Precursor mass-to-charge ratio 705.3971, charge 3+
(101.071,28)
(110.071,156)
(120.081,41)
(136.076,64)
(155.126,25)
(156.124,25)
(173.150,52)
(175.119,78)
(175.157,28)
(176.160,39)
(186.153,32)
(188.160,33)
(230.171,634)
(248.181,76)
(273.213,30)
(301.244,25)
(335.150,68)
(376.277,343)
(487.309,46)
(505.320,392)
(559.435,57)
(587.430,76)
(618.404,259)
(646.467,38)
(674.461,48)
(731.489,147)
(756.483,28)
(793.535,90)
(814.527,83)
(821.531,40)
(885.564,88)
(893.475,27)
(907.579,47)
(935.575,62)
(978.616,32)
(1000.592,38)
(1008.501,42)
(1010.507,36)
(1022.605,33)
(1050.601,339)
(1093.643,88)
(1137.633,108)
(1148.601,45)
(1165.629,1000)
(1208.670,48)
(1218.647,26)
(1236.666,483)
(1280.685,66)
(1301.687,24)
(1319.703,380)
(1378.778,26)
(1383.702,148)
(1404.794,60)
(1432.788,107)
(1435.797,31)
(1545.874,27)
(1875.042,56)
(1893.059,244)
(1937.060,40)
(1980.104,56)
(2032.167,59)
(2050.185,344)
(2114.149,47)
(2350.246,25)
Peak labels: 376.28 (y(1)), 505.32 (y(2)), 618.40 (y(3)), 731.49 (y(4)), 587.43 (b(1)), 674.46 (b(2)), 821.53 (b(3)), 935.58 (b(4)), 1050.60 (b(5)), 1165.63 (b(6)), 1236.67 (b(7)), 1383.70 (b(8)), 487.31 (y(2)-18), 814.53 (y(5)-64), 885.56 (y(6)-64), 1000.59 (y(7)-64), 1148.60 (b(6)-17), 1218.65 (b(7)-18), 1319.70 (b(8)-64), 1432.79 (b(9)-64), 1545.87 (b(10)-64), 559.44 (a(1)), 646.47 (a(2)), 793.54 (a(3)), 907.58 (a(4)), 1022.61 (a(5)), 1137.63 (a(6)), 1208.67 (a(7)), 120.08 (imm F), 230.17 (whole tag)
Proposed peptides: {"[+229.1629]-K[+229.1629]SFNDDAM[+15.9949]LIEK[+229.1629]": "very high"}
PTMs: a TMT 6/10/11-plex tag on the N-terminus, a TMT 6/10/11-plex tag on K1, oxidation on M8 and a TMT 6/10/11-plex tag on K12 | Molecular formula: C85[13C]12H159N18[15N]3O28S | Error: -0.1 ppm | Matched intensity: 72% | Bond coverage: 11 of 11 | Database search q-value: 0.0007 | From protein: Methylcrotonoyl-CoA carboxylase subunit alpha, mitochondrial (MCCC1, Q96RQ3) | Protein's organism: Homo sapiens | Order not fixed by the main ion series: none

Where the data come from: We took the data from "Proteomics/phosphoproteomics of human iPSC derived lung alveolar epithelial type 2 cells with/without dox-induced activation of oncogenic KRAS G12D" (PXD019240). Derived from Homo sapiens. Recorded for this sample: strain: iPSC line with NKX2-1 GFP and SFTPC tdTomato reporters; material: iPSC-derived alveolar epithelial type 2 cells; genotype: doxycycline-inducible KRAS G12D in AAVS1; extract: whole proteome; tmt mix: doxycycline vs vehicle. The digesting enzyme was trypsin. The measurements were made on Q Exactive HF-X. Fragment m/z values are singly charged equivalents where a charge could be assigned, and as recorded otherwise.